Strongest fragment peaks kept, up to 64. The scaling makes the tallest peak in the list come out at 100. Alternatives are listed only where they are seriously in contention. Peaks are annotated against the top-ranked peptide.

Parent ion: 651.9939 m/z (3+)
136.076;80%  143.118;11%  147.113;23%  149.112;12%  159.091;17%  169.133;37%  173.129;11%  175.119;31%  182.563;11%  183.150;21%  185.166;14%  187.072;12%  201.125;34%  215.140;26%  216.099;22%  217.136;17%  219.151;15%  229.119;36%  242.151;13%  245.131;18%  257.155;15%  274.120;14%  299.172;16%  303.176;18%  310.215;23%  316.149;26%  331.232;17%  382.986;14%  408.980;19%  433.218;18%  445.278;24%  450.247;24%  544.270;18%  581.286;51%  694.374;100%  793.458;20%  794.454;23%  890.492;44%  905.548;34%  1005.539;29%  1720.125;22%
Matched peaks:
mz,ion
175.119,y(1)
303.176,y(2)
450.247,y(3)
581.286,y(4)
694.374,y(5)
890.492,y(7)
229.119,b(2)
544.270,b(5)
433.218,y(3)-17
201.125,a(2)
217.136,internal LM-28
245.131,internal LM
310.215,internal PVL
316.149,internal DLS
136.076,imm Y
Putative peptide: LDLSDLYEDPVLMFQR
Estimated probability: 99%
Next best: none close
Mods: none
Molecular formula: C88H136N20O28S
Matched intensity: 52%
Bonds covered: 8 of 15
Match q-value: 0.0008
Neutral mass: 1952.960 Da
Order not fixed by the main ion series: L1-D2, L3-D5, L6-D9, P10-V11

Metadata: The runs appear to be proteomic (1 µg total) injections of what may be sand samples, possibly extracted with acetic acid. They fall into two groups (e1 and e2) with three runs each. The proteins underwent trypsin digestion. Fragmentation technique: HCD.